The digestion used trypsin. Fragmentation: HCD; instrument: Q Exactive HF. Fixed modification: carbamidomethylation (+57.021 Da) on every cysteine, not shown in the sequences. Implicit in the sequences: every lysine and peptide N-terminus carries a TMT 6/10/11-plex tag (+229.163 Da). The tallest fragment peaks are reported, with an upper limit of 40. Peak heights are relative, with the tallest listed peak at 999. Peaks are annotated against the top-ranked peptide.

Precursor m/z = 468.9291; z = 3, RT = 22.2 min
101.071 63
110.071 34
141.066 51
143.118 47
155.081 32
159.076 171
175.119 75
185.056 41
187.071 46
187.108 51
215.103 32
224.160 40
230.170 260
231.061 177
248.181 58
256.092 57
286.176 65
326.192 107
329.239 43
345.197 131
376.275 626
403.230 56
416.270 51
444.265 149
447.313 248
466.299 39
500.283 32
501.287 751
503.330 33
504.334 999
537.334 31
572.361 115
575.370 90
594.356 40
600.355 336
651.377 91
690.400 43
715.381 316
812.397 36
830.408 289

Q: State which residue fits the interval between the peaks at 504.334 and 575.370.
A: Measured gap 71.036 versus residue mass 71.037: a match to alanine (A).

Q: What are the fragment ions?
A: 376.275 -> y1 | 447.313 -> y2 | 224.160 -> y2^2+ | 504.334 -> y3 | 575.370 -> y4 | 690.400 -> y5 | 345.197 -> b1 | 444.265 -> b2 | 501.287 -> b3 | 600.355 -> b4 | 715.381 -> b5 | 830.408 -> b6 | 812.397 -> b6-18 | 416.270 -> a2 | 572.361 -> a4 | 159.076 -> int N(+0.98)A-28 | 187.071 -> int N(+0.98)A | 187.108 -> int VD-28 | 215.103 -> int VD | 231.061 -> int DN(+0.98) | 230.170 -> intact tag

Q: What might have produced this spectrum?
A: DVGVDN(+0.98)AGAK
Match confidence: very high
Competing matches: none close